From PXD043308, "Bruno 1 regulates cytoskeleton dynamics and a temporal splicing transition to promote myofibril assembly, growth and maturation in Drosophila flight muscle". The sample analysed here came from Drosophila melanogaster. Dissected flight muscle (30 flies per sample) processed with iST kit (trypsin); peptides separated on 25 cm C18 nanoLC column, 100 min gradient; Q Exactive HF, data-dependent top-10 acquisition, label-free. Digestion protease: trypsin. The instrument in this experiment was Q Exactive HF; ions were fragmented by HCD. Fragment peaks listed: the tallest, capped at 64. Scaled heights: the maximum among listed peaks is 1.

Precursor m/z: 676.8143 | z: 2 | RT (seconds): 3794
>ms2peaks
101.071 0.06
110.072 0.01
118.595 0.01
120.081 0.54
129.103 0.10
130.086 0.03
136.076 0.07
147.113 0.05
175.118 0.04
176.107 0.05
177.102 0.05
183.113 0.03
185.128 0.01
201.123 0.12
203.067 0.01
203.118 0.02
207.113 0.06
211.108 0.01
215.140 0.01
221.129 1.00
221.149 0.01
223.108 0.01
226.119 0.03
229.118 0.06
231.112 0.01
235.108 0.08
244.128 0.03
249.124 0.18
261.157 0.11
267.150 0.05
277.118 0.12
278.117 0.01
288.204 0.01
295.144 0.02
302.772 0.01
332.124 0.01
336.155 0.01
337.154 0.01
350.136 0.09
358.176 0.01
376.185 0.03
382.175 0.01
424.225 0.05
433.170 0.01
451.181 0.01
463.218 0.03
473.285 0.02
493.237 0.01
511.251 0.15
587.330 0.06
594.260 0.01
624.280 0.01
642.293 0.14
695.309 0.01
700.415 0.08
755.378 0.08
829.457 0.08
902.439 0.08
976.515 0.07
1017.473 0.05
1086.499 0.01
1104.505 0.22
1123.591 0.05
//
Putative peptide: TFSDFLMSYNK (0.99)
Mods: none | Elemental formula: C62H89N13O19S | Monoisotopic mass: 1351.6118 Da | Precursor mass error: +1.6 ppm | Matched intensity: 72% | From protein: Mitochondrial import inner membrane translocase subunit Tim9 (Tim9a, Q9VYD7) | Position in protein: 20-30 | Organism: Drosophila melanogaster
What each peak is: 120.081 (F immonium); 129.103 (y1-H2O); 130.086 (y1-NH3); 136.076 (Y immonium); 147.113 (y1); 203.067 (int(SD)); 207.113 (int(FS-CO)); 221.129 (a2); 231.112 (b2-H2O); 235.108 (int(FS)); 244.128 (y2-NH3); 249.124 (b2); 261.157 (y2); 332.124 (int(FSD-H2O)); 336.155 (b3); 350.136 (int(FSD)); 376.185 (int(DFL)); 433.170 (b4-H2O); 451.181 (b4); 463.218 (int(SDFL)); 493.237 (y4-H2O); 511.251 (y4); 624.280 (y5-H2O); 642.293 (y5); 755.378 (y6); 902.439 (y7); 1017.473 (y8); 1086.499 (y9-H2O); 1104.505 (y9)